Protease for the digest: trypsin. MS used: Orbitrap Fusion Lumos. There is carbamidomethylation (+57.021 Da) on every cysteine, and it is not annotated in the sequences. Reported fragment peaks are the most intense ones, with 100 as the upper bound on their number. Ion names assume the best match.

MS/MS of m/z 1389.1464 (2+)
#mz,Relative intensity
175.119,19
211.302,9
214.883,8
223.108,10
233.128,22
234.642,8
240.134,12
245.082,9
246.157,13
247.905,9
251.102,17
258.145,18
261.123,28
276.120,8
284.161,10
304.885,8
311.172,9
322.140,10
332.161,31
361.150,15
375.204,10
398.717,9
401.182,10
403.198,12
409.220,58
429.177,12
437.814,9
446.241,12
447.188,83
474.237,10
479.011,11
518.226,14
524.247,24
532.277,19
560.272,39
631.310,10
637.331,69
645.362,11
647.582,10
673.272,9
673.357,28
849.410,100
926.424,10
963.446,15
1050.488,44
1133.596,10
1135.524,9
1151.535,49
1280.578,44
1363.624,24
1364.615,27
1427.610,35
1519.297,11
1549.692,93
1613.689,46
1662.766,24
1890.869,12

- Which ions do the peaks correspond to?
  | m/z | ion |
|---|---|
| 175.119 | y1+ |
| 246.157 | y2+ |
| 409.220 | y3+ |
| 524.247 | y4+ |
| 637.331 | y5+ |
| 849.410 | y7+ |
| 963.446 | y8+ |
| 1050.488 | y9+ |
| 1151.535 | y10+ |
| 1280.578 | y11+ |
| 1427.610 | y12+ |
| 1613.689 | y13+ |
| 258.145 | b3+ |
| 1549.692 | y13-CH4SO+ |
| 240.134 | b3-H2O+ |
| 403.198 | b4-H2O+ |
| 474.237 | b5-H2O+ |
| 223.108 | SY-CO internal |
| 233.128 | PY-CO internal |
| 251.102 | SY internal |
| 261.123 | PY internal |
| 322.140 | SYA internal |
| 332.161 | YAP internal |
| 447.188 | PYAD internal |
| 560.272 | PYADL internal |
| 673.357 | PYADLI internal |

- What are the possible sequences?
  GLSYAPYADLIWM(+15.99)ETSNPDLDYAR (prob. 0.99)

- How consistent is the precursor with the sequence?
  The theoretical value, m/z 1389.1418, yields a relative error of +3.3 ppm.

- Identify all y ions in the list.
  y1, y2, y3, y4, y5, y7, y8, y9, y10, y11, y12 and y13.

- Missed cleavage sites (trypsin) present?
  Zero.

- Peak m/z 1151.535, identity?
  The peak at m/z 1151.535 is y10+: the last 10 residues (TSNPDLDYAR), charge 1+.